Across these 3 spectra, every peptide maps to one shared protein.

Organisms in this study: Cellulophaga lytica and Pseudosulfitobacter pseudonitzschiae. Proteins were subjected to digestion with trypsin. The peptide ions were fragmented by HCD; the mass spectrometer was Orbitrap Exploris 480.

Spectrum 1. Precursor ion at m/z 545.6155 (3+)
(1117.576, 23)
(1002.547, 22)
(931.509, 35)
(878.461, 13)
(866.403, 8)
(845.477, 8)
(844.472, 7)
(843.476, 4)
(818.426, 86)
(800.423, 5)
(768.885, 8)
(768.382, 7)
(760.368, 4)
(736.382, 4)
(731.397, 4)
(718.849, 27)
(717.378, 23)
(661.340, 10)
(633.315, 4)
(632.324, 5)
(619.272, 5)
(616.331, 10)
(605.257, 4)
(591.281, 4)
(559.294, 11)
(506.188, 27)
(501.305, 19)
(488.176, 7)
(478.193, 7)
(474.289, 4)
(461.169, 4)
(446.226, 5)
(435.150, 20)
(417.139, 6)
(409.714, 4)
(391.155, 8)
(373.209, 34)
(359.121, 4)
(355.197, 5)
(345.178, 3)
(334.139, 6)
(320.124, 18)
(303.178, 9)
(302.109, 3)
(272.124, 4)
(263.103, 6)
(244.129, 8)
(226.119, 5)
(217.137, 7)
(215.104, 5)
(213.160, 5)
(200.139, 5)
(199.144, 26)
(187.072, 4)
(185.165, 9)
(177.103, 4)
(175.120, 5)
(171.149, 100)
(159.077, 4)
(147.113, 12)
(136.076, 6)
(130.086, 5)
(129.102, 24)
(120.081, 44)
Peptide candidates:
1) VVN(deam)GFDAITTDKPEK	98%
Annotation: y1 at 147.113; y3 at 373.209; y4 at 501.305; y5 at 616.331; y6 at 717.378; y7 at 818.426; y7^2+ at 409.714; y8 at 931.509; y9 at 1002.547; y10 at 1117.576; y10^2+ at 559.294; y12^2+ at 661.340; y13^2+ at 718.849; y14^2+ at 768.382; b2 at 199.144; y1-18 at 129.102; y1-17 at 130.086; y3-18 at 355.197; y7-18 at 800.423; a2 at 171.149; int. DA-28 at 159.077; int. DA at 187.072; int. VN(deam) at 215.104; int. DK at 244.129; int. FD at 263.103; int. VN(deam)G at 272.124; int. N(deam)GF at 320.124; int. FDA at 334.139; int. TDK at 345.178; int. N(deam)GFD at 435.150; int. TTDK at 446.226; imm. F at 120.081; y14^2+ isotope at 768.885

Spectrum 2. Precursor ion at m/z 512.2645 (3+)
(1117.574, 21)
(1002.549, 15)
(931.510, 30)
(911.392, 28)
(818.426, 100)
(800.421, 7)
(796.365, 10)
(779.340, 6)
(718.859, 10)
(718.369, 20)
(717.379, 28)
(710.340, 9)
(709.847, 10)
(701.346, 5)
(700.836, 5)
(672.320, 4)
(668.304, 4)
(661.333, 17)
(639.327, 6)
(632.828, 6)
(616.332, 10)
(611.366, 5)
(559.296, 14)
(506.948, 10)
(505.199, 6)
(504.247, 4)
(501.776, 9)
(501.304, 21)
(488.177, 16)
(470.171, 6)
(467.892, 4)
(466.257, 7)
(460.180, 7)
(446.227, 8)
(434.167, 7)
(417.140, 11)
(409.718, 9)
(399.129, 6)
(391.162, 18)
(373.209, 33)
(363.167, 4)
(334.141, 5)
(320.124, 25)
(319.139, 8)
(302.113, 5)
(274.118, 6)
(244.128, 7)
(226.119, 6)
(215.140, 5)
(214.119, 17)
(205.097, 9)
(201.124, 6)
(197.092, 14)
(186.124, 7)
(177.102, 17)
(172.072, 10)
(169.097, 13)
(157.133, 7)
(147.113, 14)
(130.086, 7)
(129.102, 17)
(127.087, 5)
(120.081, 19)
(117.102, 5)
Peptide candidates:
1) VNGFDAITTDKPEK	99%
Annotation: y1 at 147.113; y3 at 373.209; y4 at 501.304; y5 at 616.332; y6 at 717.379; y7 at 818.426; y7^2+ at 409.718; y8 at 931.510; y8^2+ at 466.257; y9 at 1002.549; y9^2+ at 501.776; y10 at 1117.574; y10^2+ at 559.296; y11^2+ at 632.828; y12^2+ at 661.333; b2 at 214.119; y1-18 at 129.102; y1-17 at 130.086; y7-18 at 800.421; y13-17^2+ at 709.847; b2-17 at 197.092; a2 at 186.124; int. NG at 172.072; int. GF-28 at 177.102; int. GF at 205.097; int. IT at 215.140; int. DK at 244.128; int. NGF at 319.139; int. GFD at 320.124; int. FDA at 334.141; int. GFDA at 391.162; int. NGFD at 434.167; int. TTDK at 446.227; imm. F at 120.081

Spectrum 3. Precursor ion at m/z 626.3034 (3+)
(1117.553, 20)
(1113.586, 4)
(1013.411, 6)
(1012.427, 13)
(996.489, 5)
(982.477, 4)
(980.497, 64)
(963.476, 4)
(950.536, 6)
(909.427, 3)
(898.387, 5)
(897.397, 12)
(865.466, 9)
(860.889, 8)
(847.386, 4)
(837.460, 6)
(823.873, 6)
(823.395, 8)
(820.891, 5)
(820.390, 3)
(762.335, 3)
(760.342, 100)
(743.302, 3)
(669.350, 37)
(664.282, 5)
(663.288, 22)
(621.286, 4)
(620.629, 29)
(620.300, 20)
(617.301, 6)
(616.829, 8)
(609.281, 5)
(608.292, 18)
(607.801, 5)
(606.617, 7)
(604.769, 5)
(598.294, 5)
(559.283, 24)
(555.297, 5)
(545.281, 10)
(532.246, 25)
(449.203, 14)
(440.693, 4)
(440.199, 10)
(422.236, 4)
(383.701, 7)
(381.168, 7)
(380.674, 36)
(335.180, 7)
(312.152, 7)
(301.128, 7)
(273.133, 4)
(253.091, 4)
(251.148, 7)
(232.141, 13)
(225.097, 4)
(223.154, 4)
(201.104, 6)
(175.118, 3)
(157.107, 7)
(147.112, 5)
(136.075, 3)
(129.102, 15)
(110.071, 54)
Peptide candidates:
1) RPVAMNPVDHPMGGGEGR	99%
Annotation: y1 at 175.118; y2 at 232.141; y6 at 532.246; y7 at 663.288; y8 at 760.342; y8^2+ at 380.674; y9 at 897.397; y9^2+ at 449.203; y10 at 1012.427; y12^2+ at 604.769; y17^2+ at 860.889; b5 at 555.297; b6 at 669.350; b6^2+ at 335.180; b7^2+ at 383.701; b8 at 865.466; b9 at 980.497; b10 at 1117.553; b10^2+ at 559.283; b11^2+ at 607.801; b16^2+ at 823.395; y1-18 at 157.107; y8-17 at 743.302; y9-18^2+ at 440.199; y9-17^2+ at 440.693; b9-17 at 963.476; precursor-18^3+ at 620.300; precursor-17^3+ at 620.629; int. DH-28 at 225.097; int. DH at 253.091; int. PVD at 312.152; imm. H at 110.071

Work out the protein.
Large ribosomal subunit protein uL2 (rplB, F0REZ5, Cellulophaga lytica).

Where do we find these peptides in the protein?
VVNGFDAITTDKPEK (17-31), VNGFDAITTDKPEK (18-31), RPVAMNPVDHPMGGGEGR (221-238).

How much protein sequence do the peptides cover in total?
Covered: 33 of 274 residues = 12%.